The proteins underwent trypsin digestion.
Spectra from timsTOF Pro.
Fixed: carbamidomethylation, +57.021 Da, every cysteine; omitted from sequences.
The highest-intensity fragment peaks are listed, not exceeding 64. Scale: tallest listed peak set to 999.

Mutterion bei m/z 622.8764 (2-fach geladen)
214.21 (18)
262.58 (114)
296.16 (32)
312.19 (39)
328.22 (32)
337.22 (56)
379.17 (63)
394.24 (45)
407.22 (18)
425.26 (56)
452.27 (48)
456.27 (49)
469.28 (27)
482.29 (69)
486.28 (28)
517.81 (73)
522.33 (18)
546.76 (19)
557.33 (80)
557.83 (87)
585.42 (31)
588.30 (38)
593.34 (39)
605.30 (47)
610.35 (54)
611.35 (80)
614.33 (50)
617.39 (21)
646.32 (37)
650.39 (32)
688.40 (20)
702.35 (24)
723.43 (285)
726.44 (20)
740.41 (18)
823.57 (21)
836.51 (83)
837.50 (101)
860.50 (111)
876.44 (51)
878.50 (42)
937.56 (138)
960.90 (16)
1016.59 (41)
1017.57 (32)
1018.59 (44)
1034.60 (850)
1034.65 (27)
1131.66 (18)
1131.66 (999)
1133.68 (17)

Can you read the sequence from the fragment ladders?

Converting the precursor at m/z 622.8764 (2+) to neutral mass gives 1243.738 Da.

y ladder, read from the C-terminal end, beginning with water plus a proton (19.018):
y? 425.26: +406.24 = a gap of unknown composition
y? 482.29: +57.03 = G
y? 610.35: +128.06 = Q
y? 723.43: +113.08 = L/I
y? 836.51: +113.08 = L/I
y? 937.56: +101.05 = T
y? 1034.60: +97.04 = P
y? 1131.66: +97.06 = P
From the final y ion to the full peptide (MH+): 113.09 = L/I

The steps fix LPPTLLQG[406.24 Da], where a mass stands for residues that they leave open. Any L could be I.

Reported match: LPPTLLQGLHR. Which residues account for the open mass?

Gap 406.24 -> LHR (406.244)
The whole peptide comes to 1243.740 Da, against 1243.738 measured.

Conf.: 99%
Ion assignments: int(PPT) (296.16), int(PTL) (312.19), int(TLL) (328.22), y3 (425.26), y8++ (469.28), y4 (482.29), y9++ (517.81), b5 (522.33), y10-H2O++ (557.33), y10-NH3++ (557.83), y5 (610.35), b6-H2O (617.39), int(PPTLLQ) (650.39), y6 (723.43), y7 (836.51), y8 (937.56), y9-H2O (1016.59), y9-NH3 (1017.57), y9 (1034.60), y10 (1131.66)